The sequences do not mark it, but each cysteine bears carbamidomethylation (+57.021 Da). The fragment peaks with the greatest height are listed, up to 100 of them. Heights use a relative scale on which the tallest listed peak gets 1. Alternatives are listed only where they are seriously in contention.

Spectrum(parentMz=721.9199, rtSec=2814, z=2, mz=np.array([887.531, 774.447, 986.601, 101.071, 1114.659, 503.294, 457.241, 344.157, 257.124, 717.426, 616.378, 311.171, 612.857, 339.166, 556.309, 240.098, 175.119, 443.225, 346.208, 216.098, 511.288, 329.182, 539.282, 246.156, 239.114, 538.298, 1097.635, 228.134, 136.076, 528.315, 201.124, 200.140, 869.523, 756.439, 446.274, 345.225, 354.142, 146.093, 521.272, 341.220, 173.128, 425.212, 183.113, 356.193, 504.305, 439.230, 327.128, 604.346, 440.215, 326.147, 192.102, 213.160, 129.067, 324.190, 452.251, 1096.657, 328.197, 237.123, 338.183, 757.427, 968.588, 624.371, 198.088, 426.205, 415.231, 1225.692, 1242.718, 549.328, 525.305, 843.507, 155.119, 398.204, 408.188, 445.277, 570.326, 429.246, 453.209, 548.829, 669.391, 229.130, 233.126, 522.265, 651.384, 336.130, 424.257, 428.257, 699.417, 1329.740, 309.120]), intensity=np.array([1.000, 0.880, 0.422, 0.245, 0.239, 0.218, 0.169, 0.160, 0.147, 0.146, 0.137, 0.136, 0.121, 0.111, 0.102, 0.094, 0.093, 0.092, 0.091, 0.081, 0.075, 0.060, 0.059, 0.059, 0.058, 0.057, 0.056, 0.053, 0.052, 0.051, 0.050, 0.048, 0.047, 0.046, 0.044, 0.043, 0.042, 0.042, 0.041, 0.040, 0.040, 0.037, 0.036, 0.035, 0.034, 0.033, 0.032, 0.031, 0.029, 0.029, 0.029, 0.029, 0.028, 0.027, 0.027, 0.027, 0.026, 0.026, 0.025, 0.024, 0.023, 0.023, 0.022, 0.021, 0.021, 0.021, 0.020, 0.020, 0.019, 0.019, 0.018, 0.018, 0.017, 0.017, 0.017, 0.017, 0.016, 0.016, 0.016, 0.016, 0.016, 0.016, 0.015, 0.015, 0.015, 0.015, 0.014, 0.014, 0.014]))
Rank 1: LSQQVLGTLGTVAR
How sure: confident, 99%
Modified residues: none | Formula: C62H111N19O20 | Mass error: -0.0 ppm | Matched intensity: 82% | Bond coverage: 13 of 13 | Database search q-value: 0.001 | Protein's organism: Frankia alni | Observed mass: 1441.825 Da | Order not shown by the fragments: none
Annotation:
mz,ion
101.071,immonium Q
173.128,a2
175.119,y1
183.113,b2-H2O
198.088,internal SQ-H2O
200.140,internal QV-CO
201.124,b2
213.160,internal VL
216.098,internal SQ
228.134,internal QV
229.130,y2-NH3
246.156,y2
257.124,internal QQ
311.171,b3-H2O
326.147,internal SQQ-H2O
328.197,y3-NH3
329.182,b3
341.220,internal QVL
344.157,internal SQQ
345.225,y3
356.193,internal QQV
429.246,y4-NH3
439.230,b4-H2O
440.215,b4-NH3
443.225,internal SQQV
446.274,y4
457.241,b4
503.294,y5
528.315,a5
538.298,b5-H2O
539.282,b5-NH3
548.829,y11-H2O(2+)
549.328,y11-H2O(2+) 13C
556.309,b5
612.857,y12-H2O(2+)
616.378,y6
651.384,b6-H2O
669.391,b6
699.417,y7-H2O
717.426,y7
756.439,y8-H2O
757.427,y8-NH3
774.447,y8
869.523,y9-H2O
887.531,y9
968.588,y10-H2O
986.601,y10
1096.657,y11-H2O
1097.635,y11-NH3
1114.659,y11
1225.692,y12-NH3
1242.718,y12
1329.740,y13

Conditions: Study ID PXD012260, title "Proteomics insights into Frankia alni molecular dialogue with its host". Sample: Frankia alni ACN14a. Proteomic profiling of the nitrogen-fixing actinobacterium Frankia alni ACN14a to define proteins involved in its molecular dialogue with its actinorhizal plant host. Experimental condition: strain: ACN14a. enzyme=trypsin. Instrument of acquisition: Q Exactive.